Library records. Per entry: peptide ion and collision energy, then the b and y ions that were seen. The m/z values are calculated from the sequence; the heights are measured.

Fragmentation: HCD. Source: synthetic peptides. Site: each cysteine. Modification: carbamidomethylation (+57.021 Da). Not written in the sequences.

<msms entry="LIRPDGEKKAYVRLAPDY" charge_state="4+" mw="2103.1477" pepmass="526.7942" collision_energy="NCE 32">
<mz_values>182.081 227.175 297.108 383.277 394.161 509.632 519.309 547.326 554.827 571.005 595.356 603.356 636.359 641.699 652.378 664.362 685.893 781.420 856.004 909.515</mz_values>
<intensity_values>85.50 1.25 23.29 2.40 5.97 3.72 15.87 4.83 8.61 50.20 9.82 3.09 9.21 100.00 4.68 2.36 1.27 10.28 2.94 8.06</intensity_values>
<label>"y1" "b2" "y2" "b3" "y3" "b13+++" "b9++" "b14+++" "b10++" "b15+++" "b5" "b16+++" "b11++" "b17+++" "b6" "y17+++" "b12++" "b7" "b15++" "b8"</label>
</msms>

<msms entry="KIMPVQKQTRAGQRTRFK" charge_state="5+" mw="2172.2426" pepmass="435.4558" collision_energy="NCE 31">
<mz_values>147.113 242.186 276.169 373.227 413.254 446.759 450.257 470.280 482.278 492.955 535.641 568.664 601.015 644.695</mz_values>
<intensity_values>19.07 3.58 3.21 14.55 3.81 6.33 34.25 10.35 2.09 79.18 100.00 18.27 70.33 5.76</intensity_values>
<label>"y1" "b2" "y4++" "b3" "b7++" "y7++" "y11+++" "b4" "y8++" "y12+++" "y13+++" "y14+++" "y15+++" "y16+++"</label>
</msms>

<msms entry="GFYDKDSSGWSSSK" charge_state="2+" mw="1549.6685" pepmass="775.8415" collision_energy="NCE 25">
<mz_values>147.113 205.097 234.145 321.177 368.160 408.209 483.187 534.751 572.241 592.265 594.288 611.282 651.310 673.797 726.309 738.342 747.331 813.341 825.374 900.373 940.401 957.395 1068.496 1143.474 1183.523 1230.506 1317.538 1346.586 1404.570</mz_values>
<intensity_values>10.27 14.99 14.72 13.71 10.84 28.39 19.76 24.82 1.97 24.18 5.89 6.13 14.27 100.00 33.30 17.97 12.49 10.20 41.55 10.25 65.43 2.15 32.52 11.34 27.32 6.55 5.86 12.05 5.24</intensity_values>
<label>"y1" "b2" "y2" "y3" "b3" "y4" "b4" "y10++" "b10++" "y11++" "y5" "b5" "y6" "y12++" "b6" "y7" "y13++" "b7" "y8" "b8" "y9" "b9" "y10" "b10" "y11" "b11" "b12" "y12" "b13"</label>
</msms>

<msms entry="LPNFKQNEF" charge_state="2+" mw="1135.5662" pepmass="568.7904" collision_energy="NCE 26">
<mz_values>166.086 211.144 295.129 325.187 409.172 463.722 472.255 486.251 512.248 537.230 600.350 665.325 728.409 812.394 842.452 926.437 971.495 1023.489</mz_values>
<intensity_values>9.44 6.12 1.26 2.54 1.38 2.56 9.58 17.47 100.00 1.42 1.55 5.58 2.51 7.29 3.99 22.17 5.62 11.00</intensity_values>
<label>"y1" "b2" "y2" "b3" "y3" "y7++" "b4" "b8++" "y8++" "y4" "b5" "y5" "b6" "y6" "b7" "y7" "b8" "y8"</label>
</msms>

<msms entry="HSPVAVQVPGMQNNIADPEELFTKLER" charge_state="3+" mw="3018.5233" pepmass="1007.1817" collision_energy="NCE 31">
<mz_values>175.119 296.166 304.162 417.246 453.774 545.341 582.817 631.343 646.388 688.856 724.375 730.359 780.917 786.901 793.457 906.541 1035.583 1101.547 1103.567 1164.626 1215.110 1231.625 1261.679 1358.692 1376.706 1447.743 1560.827</mz_values>
<intensity_values>14.23 1.74 5.98 11.92 2.33 6.44 2.54 50.20 10.22 6.85 5.87 7.70 3.00 4.22 12.39 11.48 9.59 6.87 2.90 3.98 5.01 3.67 100.00 3.79 21.03 41.75 7.76</intensity_values>
<label>"y1" "b6++" "y2" "y3" "y7++" "y4" "y9++" "y10++" "y5" "y11++" "y12++" "b14++" "y13++" "b15++" "y6" "y7" "y8" "y19++" "b11" "y9" "y21++" "b12" "y10" "b25++" "y11" "y12" "y13"</label>
</msms>

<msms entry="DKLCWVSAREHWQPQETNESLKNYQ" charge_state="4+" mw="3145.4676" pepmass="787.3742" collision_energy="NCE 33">
<mz_values>147.076 244.129 310.140 357.213 424.183 517.244 523.586 548.767 552.278 558.785 566.272 598.623 623.306 641.309 665.362 677.318 684.323 691.835 703.323 725.844 752.394 784.875 799.034 802.392 848.904 881.436 889.424 897.431 946.452 961.460 968.456 995.479 1025.981 1076.505 1096.527 1116.562 1133.526 1225.570 1241.564 1245.604</mz_values>
<intensity_values>100.00 61.04 35.42 35.74 8.76 13.07 6.67 1.45 48.95 2.24 34.55 8.11 3.19 13.34 22.67 2.44 8.50 46.17 10.10 8.91 30.05 41.21 2.79 6.24 92.82 12.78 3.41 4.99 4.04 9.56 2.99 11.04 8.18 4.05 5.33 2.30 3.08 4.63 2.56 3.09</intensity_values>
<label>"y1" "b2" "y2" "b3" "y3" "b4" "b12+++" "y9++" "y4" "b9++" "b13+++" "b14+++" "b10++" "b15+++" "y5" "y11++" "b16+++" "b11++" "b5" "y12++" "y6" "b12++" "b19+++" "b6" "b13++" "y7" "b7" "b14++" "b23+++" "b15++" "y23+++" "y8" "b16++" "b17++" "y9" "b9" "b18++" "y10" "b20++" "b10"</label>
</msms>